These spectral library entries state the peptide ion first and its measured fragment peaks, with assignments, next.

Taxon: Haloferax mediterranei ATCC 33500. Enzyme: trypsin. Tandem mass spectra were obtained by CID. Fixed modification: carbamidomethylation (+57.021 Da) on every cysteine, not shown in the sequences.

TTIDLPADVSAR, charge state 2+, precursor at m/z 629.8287
59.046 ... 9; 70.064 ... 32 imm. P
86.095 ... 17 imm. L/I; 100.113 ... 6
113.068 ... 8; 116.068 ... 6
136.073 ... 20; 157.095 ... 11
159.058 ... 8; 171.110 ... 13
173.128 ... 68; 175.108 ... 29 a(2)
187.111 ... 13; 201.123 ... 39
203.102 ... 48 b(2); 211.107 ... 7
215.139 ... 7; 254.121 ... 6
258.148 ... 41; 284.128 ... 13
287.139 ... 11; 295.187 ... 6
298.177 ... 10 b(3)-H2O; 305.115 ... 6
314.204 ... 6; 316.188 ... 7 b(3)
320.166 ... 7; 338.127 ... 8
338.252 ... 6; 339.666 ... 11
358.184 ... 6 y(7)++; 387.171 ... 6
389.684 ... 12; 390.184 ... 15
393.188 ... 12; 395.187 ... 13
399.726 ... 11; 409.873 ... 6
411.163 ... 8; 413.202 ... 10 b(4)-H2O
414.678 ... 6; 415.248 ... 6
425.241 ... 14; 431.218 ... 45 b(4)
432.250 ... 18 y(4); 446.178 ... 7
458.200 ... 10; 490.656 ... 6
508.287 ... 8; 510.232 ... 9
521.246 ... 26; 524.021 ... 13
526.287 ... 7 b(5)-H2O; 527.233 ... 10
528.778 ... 18 y(10)++; 529.268 ... 11 y(5)-H2O
532.270 ... 9; 536.296 ... 10
551.844 ... 7; 553.240 ... 6
554.238 ... 8; 556.561 ... 9
562.250 ... 6; 575.300 ... 7
581.820 ... 8; 586.279 ... 6
587.044 ... 7; 589.303 ... 10
589.727 ... 9; 598.243 ... 11
608.318 ... 6; 614.973 ... 11
615.318 ... 8; 615.868 ... 13
618.324 ... 10 y(6); 620.248 ... 7
620.309 ... 15; 620.841 ... 10 prec-H2O++
622.258 ... 6; 623.940 ... 13
671.262 ... 9; 672.798 ... 6
686.293 ... 9; 691.346 ... 6
715.373 ... 100 y(7); 720.318 ... 10
768.033 ... 6; 783.361 ... 7
785.282 ... 6; 828.456 ... 12 y(8)
847.376 ... 9; 862.390 ... 8
870.410 ... 47; 926.388 ... 6
943.474 ... 23 y(9); 1000.468 ... 7
1001.454 ... 7; 1056.568 ... 19 y(10)
1058.474 ... 27; 1410.639 ... 13
Match confidence: 0.90

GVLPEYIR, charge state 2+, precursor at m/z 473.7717
70.065 ... 18 imm. P; 72.080 ... 32 imm. V
86.096 ... 100 imm. L/I; 86.145 ... 3
112.112 ... 23; 113.996 ... 7
120.081 ... 68; 127.084 ... 9
129.100 ... 41 a(2); 141.101 ... 15
143.658 ... 4; 157.095 ... 87 b(2)
157.143 ... 4; 157.678 ... 6
158.093 ... 22 y(1)-NH3; 166.088 ... 8
170.057 ... 11; 173.091 ... 16
173.130 ... 7; 174.089 ... 6
175.119 ... 17 y(1); 178.050 ... 7
183.108 ... 20; 183.147 ... 24
187.107 ... 27; 202.029 ... 8
202.150 ... 3; 210.026 ... 2
215.102 ... 9; 228.169 ... 38
231.116 ... 6; 243.112 ... 17
251.867 ... 24; 255.545 ... 3
258.302 ... 2; 264.101 ... 11
266.983 ... 11; 272.171 ... 8
273.122 ... 22; 283.127 ... 9
288.168 ... 12; 319.138 ... 10
320.041 ... 4; 330.161 ... 6
337.163 ... 16; 339.187 ... 72 y(5)++
339.733 ... 3; 354.983 ... 20
358.201 ... 16; 373.123 ... 3
385.256 ... 28; 386.750 ... 3
387.803 ... 17; 390.162 ... 15
395.728 ... 31 y(6)++; 396.433 ... 6
399.167 ... 4; 420.384 ... 3
421.277 ... 10; 422.220 ... 18
431.277 ... 12; 431.307 ... 2
435.846 ... 4; 438.464 ... 26
445.050 ... 3; 445.176 ... 29
445.579 ... 12; 446.168 ... 9
451.261 ... 14 y(3); 452.270 ... 3
454.492 ... 3; 455.253 ... 8
457.280 ... 21; 457.561 ... 3
484.325 ... 20; 488.242 ... 13
497.712 ... 7; 519.604 ... 11
529.348 ... 5; 541.477 ... 18
556.323 ... 5; 563.303 ... 7
580.309 ... 19 y(4); 580.708 ... 3
599.352 ... 32; 611.309 ... 6
657.326 ... 15; 658.299 ... 7
677.360 ... 50 y(5); 678.251 ... 4
689.372 ... 6; 746.415 ... 18
769.345 ... 7; 772.435 ... 8 b(7)
790.404 ... 5; 790.454 ... 4 y(6)
791.435 ... 7; 809.458 ... 7
826.311 ... 4; 1000.444 ... 4
Match confidence: 0.95

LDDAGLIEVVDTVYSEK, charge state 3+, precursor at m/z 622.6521
56.048 ... 7; 70.065 ... 8
72.080 ... 100 imm. V; 73.084 ... 10 imm. V iso1
78.245 ... 6; 86.095 ... 33 imm. L/I
102.053 ... 14 imm. E; 104.050 ... 6
116.069 ... 13; 140.066 ... 5
141.067 ... 4; 159.089 ... 9
165.103 ... 15; 166.156 ... 6
183.112 ... 6; 187.110 ... 12
199.141 ... 4; 201.125 ... 14 a(2)
210.025 ... 9; 215.102 ... 6
229.118 ... 19 b(2); 240.108 ... 3
243.137 ... 9; 258.143 ... 5 y(2)-H2O
263.107 ... 7; 265.117 ... 4
281.124 ... 6; 281.933 ... 4
283.163 ... 8; 313.112 ... 3
350.191 ... 10; 363.190 ... 5 y(3)
364.186 ... 4 int TVY; 369.181 ... 4
407.256 ... 5; 414.208 ... 4
418.876 ... 5; 424.258 ... 6
435.294 ... 15; 440.722 ... 5
443.211 ... 5 int EVVD; 444.204 ... 8 a(5)
451.287 ... 4; 457.223 ... 7
461.719 ... 8 y(8)-H2O++; 470.720 ... 4
472.204 ... 15 b(5); 477.243 ... 4
483.293 ... 8; 485.202 ... 3
485.750 ... 4; 510.878 ... 5
512.312 ... 6; 526.245 ... 11 y(4)
554.348 ... 5; 561.256 ... 9
563.179 ... 11; 563.802 ... 5
570.851 ... 4; 572.250 ... 4
575.744 ... 3; 582.272 ... 8
583.264 ... 6; 583.324 ... 9
585.280 ... 7 b(6); 586.257 ... 5
608.269 ... 10; 608.307 ... 4
612.024 ... 3; 619.238 ... 4
625.307 ... 7 y(5); 627.692 ... 5
631.430 ... 4; 633.317 ... 6
667.151 ... 5; 678.296 ... 5
698.363 ... 8 b(7); 699.302 ... 7
699.357 ... 7; 707.271 ... 10
707.682 ... 5; 710.368 ... 5
714.328 ... 9; 726.357 ... 8 y(6)
759.360 ... 5; 772.403 ... 4
791.613 ... 4; 809.396 ... 6 b(8)-H2O
812.865 ... 4; 827.405 ... 5 b(8)
829.411 ... 9; 841.389 ... 15 y(7)
842.403 ... 6; 902.456 ... 4
926.481 ... 14 b(9); 940.465 ... 19 y(8)
1004.450 ... 5; 1010.874 ... 3
1040.531 ... 9; 1061.519 ... 7
Match confidence: 0.99

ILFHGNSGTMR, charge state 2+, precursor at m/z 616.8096
86.094 ... 22 imm. L/I; 90.977 ... 9
110.069 ... 12 imm. H; 110.139 ... 5
122.195 ... 4; 130.095 ... 8
140.068 ... 35; 141.400 ... 7
158.090 ... 20 y(1)-NH3; 173.090 ... 14
175.119 ... 35 y(1); 185.089 ... 8
194.106 ... 17; 195.088 ... 4
199.178 ... 13 a(2); 199.260 ... 4
205.102 ... 10; 227.172 ... 17 b(2)
231.087 ... 8; 257.242 ... 4
268.108 ... 18; 274.095 ... 5
280.094 ... 9; 281.110 ... 6
285.131 ... 18; 289.135 ... 6 y(2)-NH3
291.219 ... 5; 356.239 ... 8 b(3)-H2O
364.185 ... 6; 374.240 ... 13 b(3)
386.260 ... 18; 400.142 ... 15
403.167 ... 9; 408.388 ... 8
413.760 ... 9; 418.716 ... 16
421.681 ... 14 y(8)-NH3++; 427.221 ... 6
428.451 ... 4; 430.198 ... 100 y(8)++
430.870 ... 9; 431.717 ... 5
447.204 ... 5 y(4)-NH3; 448.238 ... 6
457.749 ... 5; 458.188 ... 4
464.226 ... 11 y(4); 477.198 ... 17
483.306 ... 11 a(4); 486.219 ... 11
487.599 ... 5; 491.196 ... 11
495.219 ... 13 y(9)-NH3++; 501.728 ... 5
503.292 ... 16; 503.726 ... 50 y(9)++
509.182 ... 11; 511.227 ... 6
511.302 ... 6 b(4); 512.186 ... 17
520.166 ... 5; 523.073 ... 16
525.642 ... 14; 526.298 ... 14
531.253 ... 12; 547.285 ... 4
548.791 ... 23; 551.256 ... 4 y(5)
559.283 ... 24; 559.349 ... 12
560.258 ... 12; 560.767 ... 18
564.143 ... 11; 565.265 ... 12
572.318 ... 6; 586.448 ... 8
594.797 ... 6; 595.279 ... 8
599.250 ... 21; 607.795 ... 6
608.230 ... 22; 614.670 ... 6
618.532 ... 5; 619.091 ... 4
650.050 ... 10; 671.684 ... 11
695.344 ... 11; 696.311 ... 5
701.883 ... 4; 715.736 ... 5
722.325 ... 53 y(7); 775.353 ... 6
810.000 ... 4; 818.387 ... 5
859.385 ... 20 y(8); 996.457 ... 4
1006.445 ... 21 y(9); 1007.772 ... 3
1016.502 ... 8; 1031.530 ... 3
Match confidence: 0.90

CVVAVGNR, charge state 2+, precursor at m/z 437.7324
72.080 ... 41 imm. V; 72.125 ... 2
74.058 ... 6; 84.080 ... 10
86.096 ... 5; 116.032 ... 4
132.835 ... 1; 133.043 ... 11 a(1)
133.861 ... 4; 140.068 ... 9
158.091 ... 6 y(1)-NH3; 161.433 ... 2
169.299 ... 3; 171.115 ... 23
175.077 ... 2; 175.118 ... 5 y(1)
185.128 ... 2; 187.093 ... 4
188.089 ... 13; 198.117 ... 11
203.103 ... 3; 209.129 ... 1
213.933 ... 4; 215.084 ... 8
220.932 ... 9; 223.081 ... 3
231.096 ... 8; 231.661 ... 1
232.110 ... 87 a(2); 232.164 ... 2
232.901 ... 2; 233.106 ... 8
233.168 ... 6; 233.687 ... 1
260.106 ... 99 b(2); 260.161 ... 3
260.188 ... 1; 260.311 ... 1
260.412 ... 1; 260.986 ... 2
261.105 ... 17; 272.137 ... 1 y(2)-NH3
289.160 ... 5 y(2); 313.221 ... 2
314.151 ... 1; 327.197 ... 6
328.637 ... 7; 331.179 ... 10 a(3)
342.143 ... 6; 345.837 ... 2
346.183 ... 9 y(3); 359.172 ... 12 b(3)
360.181 ... 12; 361.146 ... 4
361.869 ... 2; 396.810 ... 1
401.901 ... 13; 402.436 ... 3
405.032 ... 5; 407.226 ... 5
412.249 ... 2; 415.260 ... 9
420.207 ... 2; 421.279 ... 7
428.730 ... 16 prec-H2O++; 429.211 ... 11 prec-NH3++
429.944 ... 1; 430.207 ... 4 b(4)
439.846 ... 3; 445.248 ... 18 y(4)
445.806 ... 2; 449.226 ... 2
453.161 ... 13; 459.947 ... 13
460.002 ... 2; 461.240 ... 5
471.620 ... 4; 516.286 ... 69 y(5)
517.092 ... 3; 517.281 ... 10
517.485 ... 1; 522.701 ... 2
532.262 ... 1; 532.927 ... 2
534.247 ... 7; 569.765 ... 7
615.356 ... 100 y(6); 615.693 ... 4
616.119 ... 2; 616.447 ... 1
641.363 ... 1; 645.349 ... 3
646.144 ... 2; 652.375 ... 9
652.413 ... 2; 689.509 ... 4
714.415 ... 2 y(7); 715.416 ... 10
759.467 ... 5; 910.488 ... 7
Match confidence: 0.99